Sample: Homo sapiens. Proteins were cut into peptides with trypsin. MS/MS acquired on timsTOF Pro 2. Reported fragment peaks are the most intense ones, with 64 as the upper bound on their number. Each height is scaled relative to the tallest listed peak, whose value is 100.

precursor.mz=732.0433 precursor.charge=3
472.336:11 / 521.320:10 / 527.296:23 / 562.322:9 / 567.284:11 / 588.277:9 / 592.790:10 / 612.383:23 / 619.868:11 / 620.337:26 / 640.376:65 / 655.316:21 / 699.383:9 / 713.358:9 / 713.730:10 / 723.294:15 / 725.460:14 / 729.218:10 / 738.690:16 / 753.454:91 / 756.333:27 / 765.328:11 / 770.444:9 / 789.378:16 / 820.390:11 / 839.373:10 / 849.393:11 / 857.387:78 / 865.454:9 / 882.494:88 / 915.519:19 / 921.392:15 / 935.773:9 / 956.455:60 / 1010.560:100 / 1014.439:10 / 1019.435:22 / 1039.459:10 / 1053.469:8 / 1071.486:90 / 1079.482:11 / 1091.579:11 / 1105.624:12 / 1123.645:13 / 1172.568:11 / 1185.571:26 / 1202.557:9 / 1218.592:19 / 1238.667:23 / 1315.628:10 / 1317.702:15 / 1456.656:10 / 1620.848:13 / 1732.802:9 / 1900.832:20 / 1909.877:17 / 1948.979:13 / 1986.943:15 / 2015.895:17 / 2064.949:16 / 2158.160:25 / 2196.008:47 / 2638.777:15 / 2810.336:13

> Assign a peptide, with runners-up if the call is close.
RIQEIIEQLDVTTSEYEK
Certainty: very high, 99%

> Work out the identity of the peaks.
y6+ = 756.333; y7+ = 857.387; y8+ = 956.455; y9+ = 1071.486; y10++ = 592.790; b4+ = 527.296; b5+ = 640.376; b6+ = 753.454; b7+ = 882.494; b8+ = 1010.560; b9+ = 1123.645; b9++ = 562.322; b10+ = 1238.667; y7-H2O+ = 839.373; y9-H2O+ = 1053.469; b9-H2O+ = 1105.624; a5+ = 612.383; a6+ = 725.460

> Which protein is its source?
60 kDa heat shock protein, mitochondrial (HSPD1, P10809), residues 370 to 387.

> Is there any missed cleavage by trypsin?
1 altogether: after R1.

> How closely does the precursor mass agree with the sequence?
-3.8 ppm, based on a calculated m/z of 732.0461.

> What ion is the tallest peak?
The peak at m/z 1010.560 is the ion b8+, which here means the first 8 residues (RIQEIIEQ), charge 1+.